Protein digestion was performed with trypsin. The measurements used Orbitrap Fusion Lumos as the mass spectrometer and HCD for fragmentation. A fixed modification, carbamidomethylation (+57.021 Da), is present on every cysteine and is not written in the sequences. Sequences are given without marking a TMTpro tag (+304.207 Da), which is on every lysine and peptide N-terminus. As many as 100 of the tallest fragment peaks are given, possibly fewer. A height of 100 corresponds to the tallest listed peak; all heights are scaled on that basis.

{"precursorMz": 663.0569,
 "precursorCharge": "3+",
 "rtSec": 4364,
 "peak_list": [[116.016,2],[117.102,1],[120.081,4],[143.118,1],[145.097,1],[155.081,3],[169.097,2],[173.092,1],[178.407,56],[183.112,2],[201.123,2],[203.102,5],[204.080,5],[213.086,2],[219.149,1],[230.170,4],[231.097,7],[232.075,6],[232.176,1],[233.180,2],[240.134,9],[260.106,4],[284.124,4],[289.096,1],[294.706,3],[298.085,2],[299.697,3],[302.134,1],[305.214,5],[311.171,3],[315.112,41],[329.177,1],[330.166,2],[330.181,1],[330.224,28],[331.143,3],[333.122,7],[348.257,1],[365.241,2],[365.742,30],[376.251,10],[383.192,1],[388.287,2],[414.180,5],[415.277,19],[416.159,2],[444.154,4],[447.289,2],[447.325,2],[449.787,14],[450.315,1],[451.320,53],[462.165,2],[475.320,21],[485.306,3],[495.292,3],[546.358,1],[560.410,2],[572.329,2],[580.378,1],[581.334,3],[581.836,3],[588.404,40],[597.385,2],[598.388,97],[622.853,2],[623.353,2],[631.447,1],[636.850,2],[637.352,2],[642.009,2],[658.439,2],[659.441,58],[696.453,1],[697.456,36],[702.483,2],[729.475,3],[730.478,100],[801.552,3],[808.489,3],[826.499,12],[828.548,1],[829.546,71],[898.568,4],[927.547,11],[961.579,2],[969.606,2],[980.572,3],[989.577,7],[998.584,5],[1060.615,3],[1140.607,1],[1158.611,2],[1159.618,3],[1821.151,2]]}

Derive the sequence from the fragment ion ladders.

The 3+ precursor ion, m/z 663.0569, has neutral mass 1986.149 Da.

y fragments, read from the C-terminus, starting with one water and one proton (19.018):
y1 451.320: +432.302 = K(+304.21)
y2 598.388: +147.068 = F
y3 697.456: +99.068 = V
y4 826.499: +129.043 = E
y5 927.547: +101.048 = T
y6 998.584: +71.037 = A
y7 1158.611: +160.027 = C(+57.02)
How far from the last y ion to MH+? 828.55 = unidentified residues

b series (read from the N-terminus; start 1.007, a proton):
b1 376.251: +375.244 = A with the terminal +304.21
b2 475.320: +99.069 = V
b3 588.404: +113.084 = L/I
b4 659.441: +71.037 = A
b5 730.478: +71.037 = A
b6 829.546: +99.068 = V
b7 989.577: +160.031 = C(+57.02)
b8 1060.615: +71.038 = A

The matched sequence, AVIAAVCATEVFK, has a theoretical mass of 1986.147 Da. These steps cannot tell L from I.

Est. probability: 99%
Ions assigned: 120.081 immonium F; 145.097 int(AT-28); 155.081 int(AT-18); 173.092 int(AT); 203.102 int(TE-28); 204.080 int(CA-28); 213.086 int(TE-18); 231.097 int(TE); 232.075 int(CA); 260.106 int(VC); 284.124 int(ATE-18); 299.697 y2^2+; 302.134 int(ATE); 305.214 tag ion; 315.112 int(CAT-18); 330.166 int(TEV); 331.143 int(AVC); 333.122 int(CAT); 348.257 a1; 376.251 b1; 447.325 a2; 451.320 y1; 462.165 int(CATE); 475.320 b2; 560.410 a3; 580.378 y2-18; 588.404 b3; 598.388 y2; 631.447 a4; 659.441 b4; 697.456 y3; 702.483 a5; 730.478 b5; 801.552 a6; 808.489 y4-18; 826.499 y4; 829.546 b6; 927.547 y5; 961.579 a7; 980.572 y6-18; 989.577 b7; 998.584 y6; 1060.615 b8; 1140.607 y7-18; 1158.611 y7; 1159.618 y7 13C